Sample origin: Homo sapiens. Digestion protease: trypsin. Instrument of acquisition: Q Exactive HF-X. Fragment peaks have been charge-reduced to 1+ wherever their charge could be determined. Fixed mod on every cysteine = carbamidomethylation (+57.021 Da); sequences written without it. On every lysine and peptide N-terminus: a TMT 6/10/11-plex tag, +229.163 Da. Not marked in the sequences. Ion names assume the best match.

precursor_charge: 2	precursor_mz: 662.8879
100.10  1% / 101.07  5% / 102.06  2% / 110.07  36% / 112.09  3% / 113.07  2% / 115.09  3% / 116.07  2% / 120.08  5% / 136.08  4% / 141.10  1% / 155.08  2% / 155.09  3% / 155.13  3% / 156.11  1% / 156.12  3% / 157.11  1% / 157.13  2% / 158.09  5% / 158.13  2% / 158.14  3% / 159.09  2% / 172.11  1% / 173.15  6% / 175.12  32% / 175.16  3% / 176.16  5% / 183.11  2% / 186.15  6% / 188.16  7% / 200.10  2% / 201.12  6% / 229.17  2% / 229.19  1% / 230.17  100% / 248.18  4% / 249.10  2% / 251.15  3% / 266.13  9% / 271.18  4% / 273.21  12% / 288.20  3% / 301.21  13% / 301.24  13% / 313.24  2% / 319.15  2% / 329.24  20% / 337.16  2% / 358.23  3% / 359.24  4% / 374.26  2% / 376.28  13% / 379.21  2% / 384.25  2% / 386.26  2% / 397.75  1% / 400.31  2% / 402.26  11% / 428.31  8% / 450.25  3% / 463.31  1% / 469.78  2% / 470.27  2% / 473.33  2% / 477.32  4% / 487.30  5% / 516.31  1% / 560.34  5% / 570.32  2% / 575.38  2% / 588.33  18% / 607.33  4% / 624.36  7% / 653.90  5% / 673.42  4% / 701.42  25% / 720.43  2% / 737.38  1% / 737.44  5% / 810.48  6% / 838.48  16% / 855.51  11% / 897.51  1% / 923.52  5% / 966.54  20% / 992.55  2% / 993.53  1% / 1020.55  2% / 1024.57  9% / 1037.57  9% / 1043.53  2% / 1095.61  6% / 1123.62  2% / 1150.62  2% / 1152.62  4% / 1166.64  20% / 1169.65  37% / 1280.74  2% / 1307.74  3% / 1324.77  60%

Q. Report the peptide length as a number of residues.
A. The peptide is 9 residues long.

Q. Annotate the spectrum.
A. 175.12 is y1+ | 288.20 is y2+ | 359.24 is y3+ | 487.30 is y4+ | 624.36 is y5+ | 737.44 is y6+ | 923.52 is y7+ | 1024.57 is y8+ | 301.21 is b1+ | 402.26 is b2+ | 588.33 is b3+ | 701.42 is b4+ | 838.48 is b5+ | 966.54 is b6+ | 1037.57 is b7+ | 157.11 is y1-H2O+ | 158.09 is y1-NH3+ | 271.18 is y2-NH3+ | 470.27 is y4-NH3+ | 607.33 is y5-NH3+ | 384.25 is b2-H2O+ | 570.32 is b3-H2O+ | 1020.55 is b7-NH3+ | 273.21 is a1+ | 374.26 is a2+ | 560.34 is a3+ | 673.42 is a4+ | 810.48 is a5+ | 1324.77 is p+ | 337.16 is internal HQA | 379.21 is internal LHQ | 450.25 is internal LHQA | 101.07 is immonium Q | 110.07 is immonium H | 112.09 is immonium R-NH3 | 159.09 is immonium W | 230.17 is tag ion

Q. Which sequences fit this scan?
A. ATWLHQALR
Confidence in the match: confident
Alternatives: -

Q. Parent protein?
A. C-terminal-binding protein 1 (CTBP1, Q13363), residues 143 to 151.

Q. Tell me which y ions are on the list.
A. y1, y2, y3, y4, y5, y6, y7 and y8.

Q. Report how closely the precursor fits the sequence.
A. Computed m/z 662.8880, giving -0.1 ppm error.

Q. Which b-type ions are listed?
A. b1, b2, b3, b4, b5, b6 and b7.